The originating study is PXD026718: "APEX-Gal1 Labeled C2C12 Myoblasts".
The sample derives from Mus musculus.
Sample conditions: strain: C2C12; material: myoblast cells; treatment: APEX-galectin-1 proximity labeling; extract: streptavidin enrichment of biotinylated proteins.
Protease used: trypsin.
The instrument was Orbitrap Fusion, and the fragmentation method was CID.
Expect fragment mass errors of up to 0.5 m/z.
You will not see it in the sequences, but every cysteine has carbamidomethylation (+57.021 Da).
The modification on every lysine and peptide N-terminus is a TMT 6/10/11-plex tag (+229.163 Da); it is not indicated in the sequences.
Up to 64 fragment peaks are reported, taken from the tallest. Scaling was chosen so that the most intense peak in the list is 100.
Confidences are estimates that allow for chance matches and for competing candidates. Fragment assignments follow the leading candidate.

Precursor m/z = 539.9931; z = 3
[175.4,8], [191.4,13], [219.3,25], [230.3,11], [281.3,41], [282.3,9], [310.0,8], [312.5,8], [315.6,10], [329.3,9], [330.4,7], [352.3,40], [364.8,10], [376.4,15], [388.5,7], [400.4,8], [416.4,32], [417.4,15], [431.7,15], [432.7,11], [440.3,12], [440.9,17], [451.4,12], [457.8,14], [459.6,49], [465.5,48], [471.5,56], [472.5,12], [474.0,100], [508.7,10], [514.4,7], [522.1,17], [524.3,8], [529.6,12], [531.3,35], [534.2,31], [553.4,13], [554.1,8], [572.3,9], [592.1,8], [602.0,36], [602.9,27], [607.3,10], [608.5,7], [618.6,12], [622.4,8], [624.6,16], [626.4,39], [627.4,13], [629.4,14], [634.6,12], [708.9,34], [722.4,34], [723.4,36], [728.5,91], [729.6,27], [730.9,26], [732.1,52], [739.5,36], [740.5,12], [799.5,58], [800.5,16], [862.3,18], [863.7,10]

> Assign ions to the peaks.
- 440.3: y8++
- 553.4: y10++ +LL
- 602.0: y11++ +P
- 416.4: b2+ +GE
- 626.4: b4+ +PL
- 739.5: b5+ +L
- 722.4: b12++
- 607.3: y5-NH3+
- 624.6: b10++ or y5+
- 534.2: precursor-H2O+++
- 627.4: b4+ M+1
- 740.5: b5+ M+1

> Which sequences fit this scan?
GEPLLPSAPRPVR [95%]

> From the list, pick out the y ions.
y8, y10 and y11.

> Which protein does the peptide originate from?
ADAMTS-like protein 4 (Adamtsl4, Q80T21), residues 589 to 601.

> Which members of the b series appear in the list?
b2, b4, b5 and b12.

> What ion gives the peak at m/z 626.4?
That peak, m/z 626.4, is b4+: the first 4 residues (GEPL), charge 1+.